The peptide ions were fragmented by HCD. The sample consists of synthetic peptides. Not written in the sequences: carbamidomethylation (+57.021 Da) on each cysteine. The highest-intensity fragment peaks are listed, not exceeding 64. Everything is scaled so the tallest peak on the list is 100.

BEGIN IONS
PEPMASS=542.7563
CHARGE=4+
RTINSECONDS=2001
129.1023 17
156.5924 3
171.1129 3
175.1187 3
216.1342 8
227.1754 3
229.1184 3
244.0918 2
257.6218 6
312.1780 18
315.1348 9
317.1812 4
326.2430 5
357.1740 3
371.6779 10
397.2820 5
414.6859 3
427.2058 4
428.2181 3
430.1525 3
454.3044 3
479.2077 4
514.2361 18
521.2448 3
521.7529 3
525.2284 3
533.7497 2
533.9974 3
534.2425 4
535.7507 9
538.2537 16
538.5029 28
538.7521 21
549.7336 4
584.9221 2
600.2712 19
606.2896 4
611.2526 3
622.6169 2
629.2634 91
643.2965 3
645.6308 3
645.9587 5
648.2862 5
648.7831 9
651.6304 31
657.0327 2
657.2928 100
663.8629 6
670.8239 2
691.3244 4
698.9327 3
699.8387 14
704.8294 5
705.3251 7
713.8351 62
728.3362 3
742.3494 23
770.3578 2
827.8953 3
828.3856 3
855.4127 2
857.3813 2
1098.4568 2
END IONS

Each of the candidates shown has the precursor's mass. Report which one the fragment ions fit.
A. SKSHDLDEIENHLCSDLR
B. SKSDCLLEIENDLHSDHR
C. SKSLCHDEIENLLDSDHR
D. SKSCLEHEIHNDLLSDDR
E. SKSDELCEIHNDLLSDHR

C; SKSLCHDEIENLLDSDHR. Matches among the b and y ions: 4 for A, 10 for B, 25 for C, 5 for D and 13 for E.

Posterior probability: 0.99
Fragment matches:
y2(2+): 156.5924
y1: 175.1187
b2: 216.1342
int. LL: 227.1754
int. LD: 229.1184
int. EN: 244.0918
y4(2+): 257.6218
y2: 312.1780
y5(2+): 315.1348
b6(2+): 357.1740
y6(2+): 371.6779
b7(2+): 414.6859
y3: 427.2058
y7(2+): 428.2181
b8(2+): 479.2077
y4: 514.2361
b9(2+): 535.7507
precursor-18(4+): 538.2537
precursor-17(4+): 538.5029
precursor-17(4+) 13C: 538.7521
y14(3+): 584.9221
b10(2+): 600.2712
y5-18: 611.2526
y15(3+): 622.6169
y5: 629.2634
b11-18(2+): 648.2862
b11-17(2+): 648.7831
y16(3+): 651.6304
b11(2+): 657.2928
y11(2+): 670.8239
b12-18(2+): 704.8294
b12-17(2+): 705.3251
b12(2+): 713.8351
y12(2+): 728.3362
y6: 742.3494
b14(2+): 827.8953